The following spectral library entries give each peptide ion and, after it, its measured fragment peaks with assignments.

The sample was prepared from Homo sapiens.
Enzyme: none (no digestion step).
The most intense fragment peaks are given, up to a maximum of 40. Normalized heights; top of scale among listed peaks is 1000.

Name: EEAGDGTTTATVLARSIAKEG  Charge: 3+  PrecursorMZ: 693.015
129.066 : 68 int. AG
129.103 : 208
187.072 : 71 y2-H2O
195.076 : 94
200.139 : 80 int. AK
213.087 : 96
231.098 : 325 a2
241.082 : 267 b2-H2O
244.092 : 218 int. AGD
259.093 : 220 b2
284.124 : 79
312.119 : 309 b3-H2O
333.178 : 107 y3
369.140 : 81 b4-H2O
404.215 : 105 y4
572.838 : 67 y11++
709.906 : 51
831.476 : 107 y8
900.971 : 65 y19-H2O++
901.484 : 63
940.592 : 50
944.556 : 257 y9
1043.625 : 116 y10
1085.637 : 65
1144.675 : 144 y11
1215.710 : 395 y12
1316.754 : 378 y13
1383.687 : 88
1417.787 : 645 y14
1500.839 : 91 y15-H2O
1518.846 : 293 y15
1557.853 : 184 y16-H2O
1575.868 : 1000 y16
1672.885 : 270 y17-H2O
1690.901 : 402 y17
1711.889 : 161
1729.909 : 207 y18-H2O
1747.917 : 781 y18
1800.942 : 160 y19-H2O
1818.955 : 941 y19
Match confidence: almost certain

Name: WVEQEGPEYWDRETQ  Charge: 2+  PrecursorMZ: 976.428
129.052 : 112
147.076 : 154 y1
152.149 : 100
159.092 : 255 Imm-W
183.933 : 97
240.099 : 169
241.134 : 184
248.125 : 120 y2
258.160 : 839 a2
269.128 : 158
286.155 : 292 b2
287.604 : 131
357.180 : 112
375.682 : 98
387.147 : 104
415.196 : 141 b3
526.231 : 102 b4-NH3
533.268 : 153 y4
543.255 : 101 b4
579.823 : 107
593.953 : 99
612.267 : 131 y9++
618.381 : 105
648.290 : 239 y5
673.305 : 103
735.005 : 110
735.968 : 170
736.435 : 218
834.375 : 423 y6
909.289 : 126
997.443 : 244 y7
1223.528 : 752 y9
1280.562 : 1000 y10
1392.623 : 137
1409.599 : 414 y11
1410.572 : 169
1537.659 : 285 y12
1538.644 : 285
1649.733 : 243
1666.701 : 860 y13
Match confidence: almost certain